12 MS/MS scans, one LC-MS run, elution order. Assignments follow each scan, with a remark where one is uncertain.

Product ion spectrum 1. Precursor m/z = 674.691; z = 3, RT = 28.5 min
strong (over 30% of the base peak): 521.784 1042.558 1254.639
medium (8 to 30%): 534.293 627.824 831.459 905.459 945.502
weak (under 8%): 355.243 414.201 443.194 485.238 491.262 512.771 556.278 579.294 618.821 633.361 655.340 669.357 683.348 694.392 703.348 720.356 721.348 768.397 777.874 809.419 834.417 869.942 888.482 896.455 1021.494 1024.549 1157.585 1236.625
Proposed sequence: LVAAIDGQPDPGGPTVK(cam)DSK
Reliability: 60%
Alternatives: LVAAIDGQPDPGGPTVKD(cam)SK, 5%; LVAAIDGQPDPGGPTVKDSK(cam), 5%
Same sequence; the site is what is uncertain.
Peaks accounted for (top candidate): 414.201: int(IDGQ); 512.771: y10-H2O++; 521.784: y10++; 534.293: y4+; 579.294: y11++; 618.821: y12-H2O++; 627.824: y12++; 633.361: y5+; 683.348: y13-NH3++; 720.356: y14++; 777.874: y15++; 831.459: y7+; 834.417: y16++; 869.942: y17++; 888.482: y8+; 896.455: y18-H2O++; 905.459: y18++; 945.502: y9+; 1024.549: y10-H2O+; 1042.558: y10+; 1157.585: y11+; 1236.625: y12-H2O+; 1254.639: y12+

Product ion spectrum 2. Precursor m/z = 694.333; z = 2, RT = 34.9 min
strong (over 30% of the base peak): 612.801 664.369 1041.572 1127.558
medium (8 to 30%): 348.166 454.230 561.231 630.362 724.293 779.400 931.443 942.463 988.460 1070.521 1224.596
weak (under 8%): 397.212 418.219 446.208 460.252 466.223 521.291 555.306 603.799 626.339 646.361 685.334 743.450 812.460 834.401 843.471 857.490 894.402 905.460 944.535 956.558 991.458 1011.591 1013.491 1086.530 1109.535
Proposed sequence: not identified

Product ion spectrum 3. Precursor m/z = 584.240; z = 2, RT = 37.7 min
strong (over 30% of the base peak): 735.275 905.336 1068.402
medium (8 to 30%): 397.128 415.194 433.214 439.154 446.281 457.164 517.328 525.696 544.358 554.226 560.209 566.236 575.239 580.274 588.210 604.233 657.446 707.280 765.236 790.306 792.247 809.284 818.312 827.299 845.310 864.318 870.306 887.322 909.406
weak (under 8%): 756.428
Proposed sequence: VYDWFEER and an aluminium ion in place of three protons (+23.958 Da), position not fixed by the fragments
Reliability: 90%
Alternatives: nothing close
Source protein: Cytochrome b6 (petB, P56773)
Peaks accounted for: 439.154: y3-H2O+; 457.164: y3+; 525.696: y7-H2O++; 575.239: precursor-H2O++; 604.233: y4+; 790.306: y5+; 864.318: b6+; 887.322: y6-H2O+; 905.336: y6+; 1068.402: y7+

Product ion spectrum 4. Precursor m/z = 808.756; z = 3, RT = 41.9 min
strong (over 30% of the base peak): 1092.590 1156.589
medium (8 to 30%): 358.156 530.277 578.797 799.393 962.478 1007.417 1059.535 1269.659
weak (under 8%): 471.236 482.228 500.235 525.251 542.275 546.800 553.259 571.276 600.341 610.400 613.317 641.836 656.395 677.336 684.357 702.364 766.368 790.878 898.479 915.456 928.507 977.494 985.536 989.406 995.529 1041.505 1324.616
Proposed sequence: NGWLAIQEELLPPPVHM(ox)YTAK isolated at M+1
Reliability: 75%
Alternatives: NGWLAIQEELLPPPVH(ox)MYTAK isolated at M+1, 10%
Same sequence; the site is what is uncertain.
Peaks accounted for (top candidate): 358.156: b3+; 471.236: b4+; 500.235: int(IQEE); 525.251: b5-NH3+; 530.277: y9++; 542.275: b5+; 546.800: y10-CH4SO++; 578.797: y10++; 702.364: y6-CH4SO+; 766.368: y6+; 898.479: y8-CH4SO+; 962.478: y8+; 1041.505: b9+; 1059.535: y9+; 1092.590: y10-CH4SO+; 1156.589: y10+; 1269.659: y11+

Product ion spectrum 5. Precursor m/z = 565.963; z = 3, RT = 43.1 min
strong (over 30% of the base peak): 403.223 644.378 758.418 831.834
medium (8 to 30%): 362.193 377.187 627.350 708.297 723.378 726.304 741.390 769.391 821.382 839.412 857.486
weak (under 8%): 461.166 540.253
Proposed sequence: TFQYEGLVNQIIDR
Reliability: 99%
Alternatives: nothing close
Calculated monoisotopic mass: 1694.8628 Da | Bond coverage: 7 of 13 | Source protein: Small ribosomal subunit protein uS4c (rps4, P56799)
Peaks accounted for: 377.187: b3+; 403.223: y3+; 540.253: b4+; 627.350: y5-NH3+; 644.378: y5+; 708.297: b6-H2O+; 726.304: b6+; 741.390: y6-NH3+; 758.418: y6+; 821.382: b7-H2O+; 857.486: y7+

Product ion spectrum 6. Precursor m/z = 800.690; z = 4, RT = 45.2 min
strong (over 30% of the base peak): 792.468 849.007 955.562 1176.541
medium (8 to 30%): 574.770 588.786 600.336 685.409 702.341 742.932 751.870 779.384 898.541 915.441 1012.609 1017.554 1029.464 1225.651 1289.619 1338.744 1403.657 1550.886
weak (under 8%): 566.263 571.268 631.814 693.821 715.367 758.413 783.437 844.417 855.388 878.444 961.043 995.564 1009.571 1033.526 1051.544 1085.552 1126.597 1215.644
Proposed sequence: SSSLQSHTSNFLNVLVDANRINIVTEIVK isolated at M+1
Reliability: 90%
Alternatives: nothing close
Calculated monoisotopic mass: 3197.7044 Da | Bond coverage: 8 of 28 | Source protein: ATP synthase subunit delta, chloroplastic (ATPD, Q9SSS9)
Peaks accounted for: 685.409: y12++; 693.821: b13-NH3++; 702.341: b13++; 742.932: y13++; 751.870: b14++; 792.468: y14++; 849.007: y15++; 898.541: y16++; 915.441: b17++; 955.562: y17++; 1029.464: b10+; 1176.541: b11+; 1289.619: b12+; 1403.657: b13+

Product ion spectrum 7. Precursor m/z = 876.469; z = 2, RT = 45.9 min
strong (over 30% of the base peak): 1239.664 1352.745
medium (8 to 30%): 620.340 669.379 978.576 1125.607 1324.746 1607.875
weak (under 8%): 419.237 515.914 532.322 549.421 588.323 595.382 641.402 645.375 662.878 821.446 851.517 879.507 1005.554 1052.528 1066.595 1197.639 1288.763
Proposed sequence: SFALIHPIVM(ox)GGLFAY
Reliability: 85%
Alternatives: nothing close
Calculated monoisotopic mass: 1750.9116 Da | Bond coverage: 8 of 15
Peaks accounted for: 419.237: b4+; 532.322: b5+; 620.340: b12++; 669.379: b6+; 851.517: a8+; 879.507: b8+; 978.576: b9+; 1125.607: b10+; 1239.664: b12+; 1324.746: a13+; 1352.745: b13+

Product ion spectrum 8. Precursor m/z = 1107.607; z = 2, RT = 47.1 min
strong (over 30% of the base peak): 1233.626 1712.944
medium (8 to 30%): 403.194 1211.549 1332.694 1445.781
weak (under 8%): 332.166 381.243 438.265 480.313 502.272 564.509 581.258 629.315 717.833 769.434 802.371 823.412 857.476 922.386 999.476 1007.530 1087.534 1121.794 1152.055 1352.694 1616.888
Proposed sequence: AM(ox)LAVPGILVPEALGYGNWVK
Reliability: 90%
Alternatives: nothing close
Calculated monoisotopic mass: 2213.1918 Da | Bond coverage: 7 of 20 | Source protein: Chlorophyll a-b binding protein 6, chloroplastic (LHCA1, Q01667)
Peaks accounted for: 332.166: b3+; 502.272: b5+; 769.434: b8+; 823.412: y7+; 1007.530: y9+; 1233.626: y11+; 1332.694: y12+; 1445.781: y13+; 1712.944: y16+

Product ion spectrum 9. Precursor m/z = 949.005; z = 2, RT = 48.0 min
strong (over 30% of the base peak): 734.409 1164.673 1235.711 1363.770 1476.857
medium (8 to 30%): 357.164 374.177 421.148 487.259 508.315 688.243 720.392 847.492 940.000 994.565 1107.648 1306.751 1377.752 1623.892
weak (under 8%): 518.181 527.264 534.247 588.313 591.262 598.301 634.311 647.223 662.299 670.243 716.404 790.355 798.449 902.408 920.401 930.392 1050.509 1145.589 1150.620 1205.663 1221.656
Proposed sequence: W(ox)AM(ox)LGAAGIFIPEFLTK
Reliability: 75%
Alternatives: nothing close
Peaks accounted for: 487.259: int(FIPE); 508.315: y4+; 527.264: b5-CH4SO+; 534.247: b4+; 591.262: b5+; 598.301: b6-CH4SO+; 662.299: b6+; 716.404: y6-H2O+; 734.409: y6+; 790.355: b8+; 847.492: y7+; 940.000: precursor-H2O++; 994.565: y8+; 1050.509: b10+; 1107.648: y9+; 1145.589: b11-H2O+; 1164.673: y10+; 1235.711: y11+; 1306.751: y12+; 1363.770: y13+; 1476.857: y14+; 1623.892: y15+

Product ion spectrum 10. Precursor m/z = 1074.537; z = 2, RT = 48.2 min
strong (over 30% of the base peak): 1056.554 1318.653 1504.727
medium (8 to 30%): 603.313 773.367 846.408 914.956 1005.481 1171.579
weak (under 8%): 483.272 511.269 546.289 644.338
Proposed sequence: VGYPGGLWFDPLGWGSGSPAK
Reliability: 90%
Alternatives: nothing close
Calculated monoisotopic mass: 2147.0476 Da | Bond coverage: 8 of 20
Peaks accounted for: 511.269: int(PGGLW); 546.289: y6+; 603.313: y7+; 644.338: b7+; 846.408: y9+; 914.956: y18++; 1056.554: y11+; 1171.579: y12+; 1318.653: y13+; 1504.727: y14+

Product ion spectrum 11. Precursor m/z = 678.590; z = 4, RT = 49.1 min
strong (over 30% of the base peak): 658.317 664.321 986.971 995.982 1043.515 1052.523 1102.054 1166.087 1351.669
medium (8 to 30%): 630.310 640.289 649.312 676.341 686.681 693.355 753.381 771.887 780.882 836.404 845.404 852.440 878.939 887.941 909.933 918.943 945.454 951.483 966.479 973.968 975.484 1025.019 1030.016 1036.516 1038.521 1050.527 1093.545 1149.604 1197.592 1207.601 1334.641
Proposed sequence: GPFENLLQHLSDPW(kyn)HNTIVQTFN
Reliability: 35%
Alternatives: nothing close
Peaks accounted for: 640.289: int(PW(kyn)HNT); 658.317: b6+; 664.321: b17+++; 676.341: b12++; 945.454: b16++; 986.971: b17-H2O++; 995.982: b17++; 1036.516: b9+; 1043.515: b18-H2O++; 1052.523: b18++; 1093.545: b19-NH3++; 1102.054: b19++; 1149.604: b10+; 1166.087: b20++; 1207.601: b21-H2O++; 1334.641: b12-NH3+; 1351.669: b12+

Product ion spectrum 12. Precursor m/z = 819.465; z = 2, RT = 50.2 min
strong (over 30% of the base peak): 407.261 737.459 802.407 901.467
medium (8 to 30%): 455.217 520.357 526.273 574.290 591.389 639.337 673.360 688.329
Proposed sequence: LDPLEAYVPPVILAQ
Reliability: 60%
Alternatives: nothing close
Peaks accounted for: 455.217: int(DPLE); 574.290: int(PLEAY); 591.389: int(PPVILA); 639.337: b6+; 673.360: int(PLEAYV); 737.459: y7+; 802.407: b7+; 901.467: b8+

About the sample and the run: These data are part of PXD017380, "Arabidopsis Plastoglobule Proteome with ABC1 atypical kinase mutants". The sample under study is from Arabidopsis thaliana. Conditions of this sample: strain: Col-0; time: 2.5 weeks growth; medium: soil, 16 hour photoperiod. The proteins had been digested by trypsin. Note that the instrument was Q Exactive.